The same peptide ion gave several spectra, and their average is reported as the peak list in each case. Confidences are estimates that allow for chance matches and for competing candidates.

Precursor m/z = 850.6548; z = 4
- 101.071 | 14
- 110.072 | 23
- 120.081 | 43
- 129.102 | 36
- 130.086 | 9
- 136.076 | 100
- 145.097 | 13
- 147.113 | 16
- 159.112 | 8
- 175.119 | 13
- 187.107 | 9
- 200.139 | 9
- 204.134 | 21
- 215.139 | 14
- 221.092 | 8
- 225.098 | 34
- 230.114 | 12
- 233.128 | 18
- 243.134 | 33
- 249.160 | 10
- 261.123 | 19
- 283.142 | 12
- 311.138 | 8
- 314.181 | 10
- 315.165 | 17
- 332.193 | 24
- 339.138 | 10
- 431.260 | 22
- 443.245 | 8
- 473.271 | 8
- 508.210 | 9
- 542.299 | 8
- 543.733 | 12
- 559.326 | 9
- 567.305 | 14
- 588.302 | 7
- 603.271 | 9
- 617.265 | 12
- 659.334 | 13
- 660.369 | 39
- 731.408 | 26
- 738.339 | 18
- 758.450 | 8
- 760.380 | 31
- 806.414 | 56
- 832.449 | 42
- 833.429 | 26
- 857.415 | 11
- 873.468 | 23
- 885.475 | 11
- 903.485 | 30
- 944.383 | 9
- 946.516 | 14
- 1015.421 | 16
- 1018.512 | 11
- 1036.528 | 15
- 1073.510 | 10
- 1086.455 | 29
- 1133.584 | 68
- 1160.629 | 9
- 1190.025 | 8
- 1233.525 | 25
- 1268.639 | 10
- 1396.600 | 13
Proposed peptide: YGEN[Deamidated]SHQQAAFYIEEN[Deamidated]VKEASVATATQVQGK (65%); or YGEN[Deamidated]SHQQ[Deamidated]AAFYIEENVKEASVATATQVQGK (5%); or YGEN[Deamidated]SHQ[Deamidated]QAAFYIEENVKEASVATATQVQGK (5%); or YGENSHQQ[Deamidated]AAFYIEEN[Deamidated]VKEASVATATQVQGK (5%); or none of these (20%)
Same sequence; the site is what is uncertain.
Assigned peaks for the first candidate:
* 101.071 = imm(Q)
* 110.072 = imm(H)
* 120.081 = imm(F)
* 129.102 = y1-H2O+
* 130.086 = y1-NH3+
* 136.076 = imm(Y)
* 147.113 = y1+
* 187.107 = y2-NH3+
* 204.134 = y2+
* 221.092 = b2+
* 314.181 = y3-H2O+
* 315.165 = y3-NH3+
* 332.193 = y3+
* 431.260 = y4+
* 443.245 = y9-H2O++
* 542.299 = y5-NH3+
* 559.326 = y5+
* 660.369 = y6+
* 731.408 = y7+
* 832.449 = y8+
* 885.475 = y9-H2O+
* 903.485 = y9+
* 1160.629 = y12+

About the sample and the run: The sample is from Escherichia coli. The peptide ions were fragmented by HCD.